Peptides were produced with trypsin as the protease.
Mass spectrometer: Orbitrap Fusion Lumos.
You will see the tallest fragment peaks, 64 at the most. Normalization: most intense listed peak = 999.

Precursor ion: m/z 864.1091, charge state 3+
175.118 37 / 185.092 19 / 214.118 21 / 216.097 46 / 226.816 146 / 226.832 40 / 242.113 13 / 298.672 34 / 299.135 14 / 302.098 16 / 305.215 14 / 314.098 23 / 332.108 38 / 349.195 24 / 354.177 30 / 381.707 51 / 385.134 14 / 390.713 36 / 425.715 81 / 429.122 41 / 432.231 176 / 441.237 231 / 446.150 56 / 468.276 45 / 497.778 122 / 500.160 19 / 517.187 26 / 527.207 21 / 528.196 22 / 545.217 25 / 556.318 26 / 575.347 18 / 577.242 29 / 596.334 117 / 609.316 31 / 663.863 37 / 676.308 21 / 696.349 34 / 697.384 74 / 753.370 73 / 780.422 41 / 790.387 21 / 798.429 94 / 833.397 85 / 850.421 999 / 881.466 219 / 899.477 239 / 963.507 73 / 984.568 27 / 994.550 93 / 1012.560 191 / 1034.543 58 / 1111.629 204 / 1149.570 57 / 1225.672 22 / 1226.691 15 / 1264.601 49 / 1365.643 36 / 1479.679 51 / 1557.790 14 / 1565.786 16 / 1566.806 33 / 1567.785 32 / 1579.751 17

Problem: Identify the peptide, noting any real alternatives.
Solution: [TMTpro]-YQTTTIVNTDDAIPGSGMFVR
Match confidence: near certain, 99%

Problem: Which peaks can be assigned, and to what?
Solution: {"175.118": "y1", "214.118": "int VN", "216.097": "int NT", "242.113": "int PGS", "299.135": "int PGSG", "302.098": "int DDA", "305.215": "intact tag", "314.098": "int TDD-H2O", "332.108": "int TDD", "425.715": "y8^2+", "446.150": "int NTDD", "468.276": "b1", "577.242": "int PGSGMF", "596.334": "b2", "609.316": "y5", "696.349": "y6", "697.384": "b3", "753.370": "y7", "780.422": "b4-H2O", "798.429": "b4", "833.397": "y8-NH3", "850.421": "y8", "881.466": "b5-H2O", "899.477": "b5", "963.507": "y9", "984.568": "a6", "994.550": "b6-H2O", "1012.560": "b6", "1034.543": "y10", "1111.629": "b7", "1149.570": "y11", "1225.672": "b8", "1264.601": "y12", "1365.643": "y13", "1479.679": "y14"}

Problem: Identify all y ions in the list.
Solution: y1, y5, y6, y7, y8, y9, y10, y11, y12, y13 and y14.

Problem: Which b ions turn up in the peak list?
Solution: b1, b2, b3, b4, b5, b6, b7 and b8.

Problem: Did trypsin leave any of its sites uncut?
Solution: Count: 0.